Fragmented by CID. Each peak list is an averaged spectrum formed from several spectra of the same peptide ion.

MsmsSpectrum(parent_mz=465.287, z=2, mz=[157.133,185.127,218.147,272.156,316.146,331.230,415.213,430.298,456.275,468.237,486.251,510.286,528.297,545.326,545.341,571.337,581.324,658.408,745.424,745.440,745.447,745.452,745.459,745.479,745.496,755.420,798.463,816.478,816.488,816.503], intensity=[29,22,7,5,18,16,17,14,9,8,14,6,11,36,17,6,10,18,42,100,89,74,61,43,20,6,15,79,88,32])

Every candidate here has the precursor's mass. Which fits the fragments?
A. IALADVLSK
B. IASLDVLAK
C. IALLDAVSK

The answer is B. The b and y ions that match come to 3 for A, 9 for B and 3 for C.

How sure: 0.99
Peak labels: 745.447 is y7, 816.478 is y8, 545.326 is y5, 157.133 is a2, 185.127 is b2, 658.408 is y6, 316.146 is int(SLD), 415.213 is int(SLDV), 331.230 is y3, 798.463 is y8-H2O, 430.298 is y4, 528.297 is y5-NH3, 581.324 is b6-H2O, 456.275 is parent-H2O++, 218.147 is y2, 272.156 is b3